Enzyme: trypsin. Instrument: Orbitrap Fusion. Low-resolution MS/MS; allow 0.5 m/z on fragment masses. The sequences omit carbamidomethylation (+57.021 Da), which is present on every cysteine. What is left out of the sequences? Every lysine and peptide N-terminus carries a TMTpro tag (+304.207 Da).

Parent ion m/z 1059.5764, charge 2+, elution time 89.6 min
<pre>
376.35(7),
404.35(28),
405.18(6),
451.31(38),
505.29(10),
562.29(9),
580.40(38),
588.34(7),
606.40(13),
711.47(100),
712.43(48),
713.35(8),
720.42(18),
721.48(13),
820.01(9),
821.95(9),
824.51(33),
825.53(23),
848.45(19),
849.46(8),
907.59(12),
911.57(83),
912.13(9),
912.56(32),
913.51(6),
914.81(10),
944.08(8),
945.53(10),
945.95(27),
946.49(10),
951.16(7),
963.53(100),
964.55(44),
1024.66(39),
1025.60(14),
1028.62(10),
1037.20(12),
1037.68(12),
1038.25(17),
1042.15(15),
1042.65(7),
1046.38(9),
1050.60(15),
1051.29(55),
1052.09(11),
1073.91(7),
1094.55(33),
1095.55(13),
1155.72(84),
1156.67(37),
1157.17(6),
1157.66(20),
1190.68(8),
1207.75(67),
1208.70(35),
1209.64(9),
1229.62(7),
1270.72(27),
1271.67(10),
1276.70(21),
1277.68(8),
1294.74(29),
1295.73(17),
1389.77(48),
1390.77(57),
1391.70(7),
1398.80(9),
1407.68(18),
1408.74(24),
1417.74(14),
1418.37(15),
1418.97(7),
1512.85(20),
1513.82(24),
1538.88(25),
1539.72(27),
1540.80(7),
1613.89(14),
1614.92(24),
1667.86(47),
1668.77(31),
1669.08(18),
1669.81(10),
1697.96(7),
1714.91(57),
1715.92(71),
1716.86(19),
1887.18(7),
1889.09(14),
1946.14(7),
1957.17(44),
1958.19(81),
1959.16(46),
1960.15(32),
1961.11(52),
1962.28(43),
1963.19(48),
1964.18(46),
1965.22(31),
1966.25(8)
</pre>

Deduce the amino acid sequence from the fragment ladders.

The precursor ion (m/z 1059.5764, charge 2+) has a neutral mass of 2117.138 Da.

Here is the y series, read from the C-terminus and starting from water plus a proton (19.018):
y1 451.31: +432.29 = K(+304.21)
y2 580.40: +129.09 = E
y3 711.47: +131.07 = M
y4 824.51: +113.04 = L/I
y5 911.57: +87.06 = S
y6 1024.66: +113.09 = L/I
y7 1155.72: +131.06 = M
y8 1270.72: +115.00 = D
y9 1398.80: +128.08 = Q
y10 1512.85: +114.05 = N
y11 1613.89: +101.04 = T
y12 1714.91: +101.02 = T
Taking the last y ion from MH+ leaves 403.24 = V with the terminal +304.21

b ladder, starting at 1.007 for a proton, read from the N-terminus:
b1 404.35: +403.34 = V with the terminal +304.21
b2 505.29: +100.94 = T
b3 606.40: +101.11 = T
b4 720.42: +114.02 = N
b5 848.45: +128.03 = Q
b6 963.53: +115.08 = D
b7 1094.55: +131.02 = M
b8 1207.75: +113.20 = L/I
b9 1294.74: +86.99 = S
b10 1407.68: +112.94 = L/I
b11 1538.88: +131.20 = M
b12 1667.86: +128.98 = E
Final b -> MH+ less water: 432.27 = K(+304.21)

Matched peptide: VTTNQDMLSIMEK. Calculated mass: 2117.136 Da. The mass differences alone cannot distinguish L from I.

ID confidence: almost certain, 99%
Matched peaks:
451.31: y1
580.40: y2
711.47: y3
824.51: y4
911.57: y5
1024.66: y6
1155.72: y7
1270.72: y8
1398.80: y9
1512.85: y10
1613.89: y11
1714.91: y12
404.35: b1
505.29: b2
606.40: b3
720.42: b4
848.45: b5
963.53: b6
1094.55: b7
1207.75: b8
1294.74: b9
1407.68: b10
1538.88: b11
1667.86: b12
1697.96: y12-NH3
588.34: b3-H2O
945.53: b6-H2O
946.49: b6-NH3
1190.68: b8-NH3
1276.70: b9-H2O
1389.77: b10-H2O
1390.77: b10-NH3
376.35: a1
1050.60: prec-H2O++
405.18: b1 isotope
712.43: y3 isotope
849.46: b5 isotope
964.55: b6 isotope
1025.60: y6 isotope
1095.55: b7 isotope
1156.67: y7 isotope
1208.70: b8 isotope
1271.67: y8 isotope
1295.73: b9 isotope
1391.70: b10-NH3 isotope
1539.72: b11 isotope
1668.77: b12 isotope
1715.92: y12 isotope